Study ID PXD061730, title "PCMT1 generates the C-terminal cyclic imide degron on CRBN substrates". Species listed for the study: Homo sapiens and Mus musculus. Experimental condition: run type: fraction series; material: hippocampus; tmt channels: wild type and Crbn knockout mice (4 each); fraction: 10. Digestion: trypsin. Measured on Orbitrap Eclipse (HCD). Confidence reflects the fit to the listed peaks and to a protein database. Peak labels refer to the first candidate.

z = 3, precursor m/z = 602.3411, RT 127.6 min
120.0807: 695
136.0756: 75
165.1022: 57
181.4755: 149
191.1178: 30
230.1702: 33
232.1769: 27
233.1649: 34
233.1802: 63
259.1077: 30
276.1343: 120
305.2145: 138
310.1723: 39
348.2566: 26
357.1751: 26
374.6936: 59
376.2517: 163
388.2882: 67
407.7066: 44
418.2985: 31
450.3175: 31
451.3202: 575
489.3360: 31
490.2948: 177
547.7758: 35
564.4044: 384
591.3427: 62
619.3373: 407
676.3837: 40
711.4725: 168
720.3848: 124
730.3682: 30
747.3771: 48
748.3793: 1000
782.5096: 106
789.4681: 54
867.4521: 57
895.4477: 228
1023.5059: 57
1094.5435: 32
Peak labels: imm. F at 120.0807, int(FQ) at 276.1343, cleaved tag at 305.2145, a1+ at 348.2566, b1+ at 376.2517, y1+ at 451.3202, b2+ at 490.2948, y2+ at 564.4044, a3+ at 591.3427, b3+ at 619.3373, y3+ at 711.4725, a4+ at 720.3848, b4-H2O+ at 730.3682, b4+ at 748.3793, y4+ at 782.5096, a5+ at 867.4521, b5+ at 895.4477, b6+ at 1023.5059, b7+ at 1094.5435
Likeliest peptide: [TMTpro]-ANEEFQAFLK[TMTpro], 99%
Modifications: a TMTpro tag on the N-terminus and a TMTpro tag on K10 | Chemical formula: C71[13C]14H131N15[15N]4O23 | Monoisotopic mass: 1804.0016 Da | Error: -0.1 ppm | Explained intensity: 82% | Residues whose order the peaks leave open: none